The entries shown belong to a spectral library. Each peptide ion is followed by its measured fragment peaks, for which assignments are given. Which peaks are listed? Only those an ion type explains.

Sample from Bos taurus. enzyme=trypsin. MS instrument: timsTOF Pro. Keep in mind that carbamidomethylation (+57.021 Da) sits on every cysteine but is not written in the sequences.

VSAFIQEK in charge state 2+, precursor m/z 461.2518
276.156 8 y2
386.203 16 y3-H2O
387.184 9 y3-NH3
404.211 13 y3
419.225 19 int SAFI
517.294 44 y4
664.365 50 y5
735.394 63 y6
804.425 22 y7-H2O
805.394 14 y7-NH3
822.427 100 y7
ID confidence: 0.99

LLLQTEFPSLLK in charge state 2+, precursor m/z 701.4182
227.174 7 b2
340.254 8 b3
373.283 4 y3
378.163 3 int TEF
411.259 4 int PSLL
468.309 4 b4
539.347 5 y5-H2O
557.360 66 y5
579.327 8 y10-H2O++
579.821 12 y10-NH3++
588.327 3 y10++
644.874 3 y11++
686.416 3 y6-H2O
692.418 3 precursor-H2O++
692.906 15 precursor-NH3++
698.403 10 b6
704.432 17 y6
827.466 3 b7-H2O
833.470 25 y7
845.465 3 b7
916.498 3 y8-H2O
934.519 100 y8
1029.546 9 b9
1044.569 28 y9-H2O
1045.556 15 y9-NH3
1062.575 55 y9
1175.658 27 y10
1288.748 4 y11
1401.832 9 precursor
ID confidence: 0.99